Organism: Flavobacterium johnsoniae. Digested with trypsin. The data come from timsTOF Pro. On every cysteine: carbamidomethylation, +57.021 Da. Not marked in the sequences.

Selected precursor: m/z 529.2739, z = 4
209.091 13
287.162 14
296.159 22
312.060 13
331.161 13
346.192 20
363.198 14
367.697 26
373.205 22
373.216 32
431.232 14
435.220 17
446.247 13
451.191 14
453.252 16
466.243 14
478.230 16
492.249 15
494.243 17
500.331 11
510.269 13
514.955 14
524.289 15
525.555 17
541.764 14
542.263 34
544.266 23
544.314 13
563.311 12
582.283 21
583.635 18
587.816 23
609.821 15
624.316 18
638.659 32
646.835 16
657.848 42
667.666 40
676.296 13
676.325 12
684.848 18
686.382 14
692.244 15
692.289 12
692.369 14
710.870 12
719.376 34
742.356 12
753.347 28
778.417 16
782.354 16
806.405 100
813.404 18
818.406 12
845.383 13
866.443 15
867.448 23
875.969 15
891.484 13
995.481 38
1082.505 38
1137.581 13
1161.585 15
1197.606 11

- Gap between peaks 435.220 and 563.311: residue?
  A residue mass of 128.095, that of lysine (K), matches the observed gap of 128.091.

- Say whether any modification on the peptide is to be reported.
  None.

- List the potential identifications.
  * ISFSKDQILSELENHPEK	firm, 99%

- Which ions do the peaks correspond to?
  331.161 b6-NH3^2; 373.205 y3; 435.220 b4; 478.230 int. FSKD; 492.249 y4-H2O; 510.269 y4; 541.764 y9^2; 563.311 b5; 624.316 y5; 638.659 y16^3; 667.666 y17^3; 753.347 y6; 806.405 b7; 866.443 y7; 995.481 y8; 1082.505 y9

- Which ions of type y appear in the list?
  y3, y4, y5, y6, y7, y8, y9, y16 and y17.

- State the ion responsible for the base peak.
  Peak at m/z 806.405, assigned b7: the first 7 residues (ISFSKDQ), charge 1+.

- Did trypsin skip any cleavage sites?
  Number missed: 1, directly after K5.

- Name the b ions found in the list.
  b4, b5 and b7.